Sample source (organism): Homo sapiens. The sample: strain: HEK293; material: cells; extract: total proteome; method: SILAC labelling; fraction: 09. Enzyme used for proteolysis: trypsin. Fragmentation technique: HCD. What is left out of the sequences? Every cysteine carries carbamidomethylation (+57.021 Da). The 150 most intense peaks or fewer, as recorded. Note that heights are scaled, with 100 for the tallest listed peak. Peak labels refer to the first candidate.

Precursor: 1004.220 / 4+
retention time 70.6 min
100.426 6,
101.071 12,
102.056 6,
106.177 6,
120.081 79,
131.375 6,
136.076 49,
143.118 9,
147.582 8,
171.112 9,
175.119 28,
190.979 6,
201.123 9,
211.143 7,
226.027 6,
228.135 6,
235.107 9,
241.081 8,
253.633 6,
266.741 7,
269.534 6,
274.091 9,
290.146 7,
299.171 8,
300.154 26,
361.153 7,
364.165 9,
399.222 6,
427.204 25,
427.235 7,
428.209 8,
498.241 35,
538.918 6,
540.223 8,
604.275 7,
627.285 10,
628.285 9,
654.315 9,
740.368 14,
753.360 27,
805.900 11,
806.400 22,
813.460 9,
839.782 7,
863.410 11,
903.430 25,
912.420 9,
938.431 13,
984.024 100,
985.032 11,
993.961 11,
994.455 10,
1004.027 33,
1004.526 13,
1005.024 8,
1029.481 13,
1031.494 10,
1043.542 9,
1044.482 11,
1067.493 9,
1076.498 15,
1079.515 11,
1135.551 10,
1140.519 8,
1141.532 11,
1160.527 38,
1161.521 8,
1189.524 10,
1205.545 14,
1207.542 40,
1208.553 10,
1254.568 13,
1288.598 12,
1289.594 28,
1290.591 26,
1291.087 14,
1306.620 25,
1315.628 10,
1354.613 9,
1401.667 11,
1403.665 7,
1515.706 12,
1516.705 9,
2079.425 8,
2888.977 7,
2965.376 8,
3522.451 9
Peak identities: 175.119 -> y1 +R | 290.146 -> y2 +D | 427.204 -> y3 +H | 498.241 -> y4 +A | 627.285 -> y5 +E | 740.368 -> y6 +L | 903.430 -> y7 +Y | 1031.494 -> y8 +Q | 1160.527 -> y9 +E | 1288.598 -> y10 +Q | 1401.667 -> y11 +L | 1515.706 -> y12 +N | 938.431 -> y15^2 +SCL | 1140.519 -> y18^2 +EFQ | 1254.568 -> y20^2 +VE | 1403.665 -> y23^2 +VQA | 1205.545 -> y30^3 | 171.112 -> b2 +LG | 300.154 -> b3 +E | 399.222 -> b4 +V | 1044.482 -> b10 | 1207.542 -> b11 +Y | 1306.620 -> b12 +V | 805.900 -> y13-H2O^2 | 806.400 -> y13-NH3^2 | 993.961 -> y16-NH3^2 | 1067.493 -> y17-NH3^2 | 912.420 -> b9-H2O | 1189.524 -> b11-H2O | 1289.594 -> b12-NH3 | 2965.376 -> b26-NH3 | 143.118 -> a2 | 228.135 -> int. VQ | 299.171 -> int. VQA | 361.153 -> int. SCL | 101.071 -> imm Q | 102.056 -> imm E | 120.081 -> imm F | 136.076 -> imm Y | 428.209 -> y3+i | 628.285 -> y5+i | 994.455 -> y16-NH3^2+i | 1161.521 -> y9+i | 1208.553 -> b11+i | 1290.591 -> b12-NH3+i | 1516.705 -> y12+i
Proposed peptide: LGEVSVESENYVQAVEEFQSCLNLQEQYLEAHDR as its M+1 isotope (0.90)
Modified residues: only the fixed ones
Molecular formula: C172H262N46O63S
Explained intensity: 61%
Source protein: Nuclear autoantigenic sperm protein (NASP, P49321)
Protein positions: 548-581
Order not shown by the fragments: L1-G2, S5-N10, Q13-A14, V15-E16, E17-Q19, S20-L22